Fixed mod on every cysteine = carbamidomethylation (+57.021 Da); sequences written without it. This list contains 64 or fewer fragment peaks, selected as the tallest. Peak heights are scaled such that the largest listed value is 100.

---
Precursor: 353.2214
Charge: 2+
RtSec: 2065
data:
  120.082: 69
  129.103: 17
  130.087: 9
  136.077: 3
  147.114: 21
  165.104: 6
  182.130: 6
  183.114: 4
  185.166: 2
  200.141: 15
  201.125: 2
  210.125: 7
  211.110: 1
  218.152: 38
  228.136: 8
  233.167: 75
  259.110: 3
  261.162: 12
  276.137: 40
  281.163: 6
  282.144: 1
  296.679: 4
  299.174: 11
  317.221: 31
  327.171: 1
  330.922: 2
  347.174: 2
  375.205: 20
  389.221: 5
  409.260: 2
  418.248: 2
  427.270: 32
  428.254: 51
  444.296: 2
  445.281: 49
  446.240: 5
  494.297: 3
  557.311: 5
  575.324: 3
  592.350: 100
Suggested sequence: LFQVAK (99%)
Molecular formula: C34H56N8O8; Mass error: +8.7 ppm; Share of listed intensity explained: 91%; Cleavages seen: 5 of 5; Protein match: MICOS complex subunit MIC25 (CHCHD6, Q9BRQ6); Residues: 101-106; Observed mass: 704.428 Da
What each peak is: 120.082 (F immonium), 129.103 (y1-H2O), 130.087 (y1-NH3), 147.114 (y1), 200.141 (y2-H2O), 201.125 (y2-NH3), 218.152 (y2), 228.136 (int QV), 233.167 (a2), 261.162 (b2), 276.137 (int FQ), 296.679 (y5^2), 299.174 (int QVA), 317.221 (y3), 375.205 (int FQV), 389.221 (b3), 427.270 (y4-H2O), 428.254 (y4-NH3), 445.281 (y4), 446.240 (int FQVA), 575.324 (y5-NH3), 592.350 (y5)

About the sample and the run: The sample material stems from Homo sapiens. Digestion protease: trypsin. Note that fragmentation was by HCD.